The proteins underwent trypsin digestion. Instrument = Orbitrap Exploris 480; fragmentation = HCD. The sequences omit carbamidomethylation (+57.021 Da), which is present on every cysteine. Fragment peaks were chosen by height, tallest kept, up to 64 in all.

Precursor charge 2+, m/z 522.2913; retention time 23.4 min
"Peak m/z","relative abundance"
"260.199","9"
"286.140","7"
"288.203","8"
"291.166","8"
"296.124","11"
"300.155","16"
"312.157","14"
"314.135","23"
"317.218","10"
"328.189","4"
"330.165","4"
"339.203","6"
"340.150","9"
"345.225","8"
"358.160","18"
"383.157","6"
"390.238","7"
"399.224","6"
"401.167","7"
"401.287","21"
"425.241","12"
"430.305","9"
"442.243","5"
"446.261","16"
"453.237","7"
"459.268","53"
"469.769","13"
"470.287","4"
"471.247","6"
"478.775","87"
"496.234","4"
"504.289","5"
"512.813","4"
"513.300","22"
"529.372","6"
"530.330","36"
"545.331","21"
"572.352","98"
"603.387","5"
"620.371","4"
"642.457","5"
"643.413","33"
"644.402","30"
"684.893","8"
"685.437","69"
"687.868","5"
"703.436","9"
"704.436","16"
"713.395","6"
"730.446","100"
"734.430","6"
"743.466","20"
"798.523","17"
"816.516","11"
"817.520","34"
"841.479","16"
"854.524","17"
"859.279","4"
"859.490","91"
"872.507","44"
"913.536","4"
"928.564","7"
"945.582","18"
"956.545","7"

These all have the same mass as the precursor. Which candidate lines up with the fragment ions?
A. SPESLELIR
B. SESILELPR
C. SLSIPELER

SPESLELIR, candidate A. The matched b and y ions number 10 for A, 2 for B and 2 for C.

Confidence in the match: confident, 99%
Assignments: 286.140: a3, 288.203: y2, 296.124: b3-H2O, 312.157: int(ESL-H2O), 314.135: b3, 330.165: int(ESL), 383.157: b4-H2O, 401.167: b4, 401.287: y3, 469.769: y8-H2O(2+), 478.775: y8(2+), 513.300: y4-NH3, 530.330: y4, 643.413: y5, 730.446: y6, 841.479: y7-H2O, 859.490: y7, 956.545: y8
Probably mixed in: AVEVVVGELK (2+, m/z 521.81): 260.199: y2, 300.155: b3, 399.224: b4, 446.261: y4, 545.331: y5, 644.402: y6, 743.466: y7, 872.507: y8